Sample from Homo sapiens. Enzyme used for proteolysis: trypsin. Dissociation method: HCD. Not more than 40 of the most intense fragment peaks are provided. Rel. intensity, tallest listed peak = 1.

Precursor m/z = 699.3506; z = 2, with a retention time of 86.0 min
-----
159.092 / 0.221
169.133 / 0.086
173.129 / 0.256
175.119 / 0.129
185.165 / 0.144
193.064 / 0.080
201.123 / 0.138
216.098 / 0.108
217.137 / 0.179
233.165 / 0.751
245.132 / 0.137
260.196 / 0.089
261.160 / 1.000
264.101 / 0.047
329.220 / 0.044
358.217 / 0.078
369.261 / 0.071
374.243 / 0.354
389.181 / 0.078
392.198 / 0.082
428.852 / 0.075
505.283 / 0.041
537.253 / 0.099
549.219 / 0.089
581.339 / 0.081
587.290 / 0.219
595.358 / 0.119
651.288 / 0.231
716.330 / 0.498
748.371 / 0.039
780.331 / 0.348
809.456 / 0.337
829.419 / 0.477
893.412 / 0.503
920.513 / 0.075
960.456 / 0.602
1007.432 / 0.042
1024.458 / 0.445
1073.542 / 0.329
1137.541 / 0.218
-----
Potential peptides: {"LFIMLENSQM[Oxidation]R": "99%"}
Mods: oxidation on M10 | Molecular formula: C60H100N16O18S2 | Share of listed intensity explained: 76% | Bond coverage: 6 of 10 | Source protein: Pentraxin-related protein PTX3 (PTX3, P26022) | Protein positions: 59-69 | Species: Homo sapiens | Order not shown by the fragments: L1-F2, N7-M10
Peaks accounted for: 175.119 y1, 216.098 int(SQ), 217.137 int(IM-CO), 233.165 a2, 245.132 int(IM), 261.160 b2, 358.217 int(IML), 374.243 b3, 392.198 int(FIM), 505.283 b4, 587.290 y5-CH4SO, 651.288 y5, 716.330 y6-CH4SO, 780.331 y6, 829.419 y7-CH4SO, 893.412 y7, 960.456 y8-CH4SO, 1007.432 y8-NH3, 1024.458 y8, 1073.542 y9-CH4SO, 1137.541 y9